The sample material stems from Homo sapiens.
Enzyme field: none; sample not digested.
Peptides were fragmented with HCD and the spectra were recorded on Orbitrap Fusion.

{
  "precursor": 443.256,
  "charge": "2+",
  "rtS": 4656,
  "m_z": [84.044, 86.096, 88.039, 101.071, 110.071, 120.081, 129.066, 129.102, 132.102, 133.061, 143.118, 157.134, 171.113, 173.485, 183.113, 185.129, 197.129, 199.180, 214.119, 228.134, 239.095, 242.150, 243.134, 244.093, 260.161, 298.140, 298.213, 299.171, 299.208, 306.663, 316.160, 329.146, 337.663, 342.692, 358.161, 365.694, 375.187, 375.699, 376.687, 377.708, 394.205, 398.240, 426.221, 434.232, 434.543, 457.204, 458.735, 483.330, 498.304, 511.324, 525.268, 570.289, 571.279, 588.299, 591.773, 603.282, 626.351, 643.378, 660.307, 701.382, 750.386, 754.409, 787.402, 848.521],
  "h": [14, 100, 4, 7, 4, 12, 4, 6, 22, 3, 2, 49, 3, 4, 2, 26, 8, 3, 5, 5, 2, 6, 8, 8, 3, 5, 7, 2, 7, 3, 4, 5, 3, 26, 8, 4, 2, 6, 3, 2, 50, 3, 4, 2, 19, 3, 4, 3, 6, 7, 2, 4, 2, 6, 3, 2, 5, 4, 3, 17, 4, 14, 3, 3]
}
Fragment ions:
86.096	immonium L/I
157.134	a2
185.129	b2
132.102	y1
701.382	y6
84.044	immonium Q-NH3
754.409	b7
244.093	int. DQ
358.161	y3-NH3
243.134	y2-NH3
101.071	immonium Q
511.324	b5
298.213	b3
242.150	y2-H2O
588.299	y5
626.351	b6
329.146	int. VND
214.119	int. VN
570.289	y5-H2O
88.039	immonium D
398.240	int. ALVN
260.161	y2
457.204	int. VNDQ
483.330	a5
375.187	y3
Top hit: LALVNDQL (uncertain) or AILGGVDQI (outside chance)
The evidence is split between these peptides.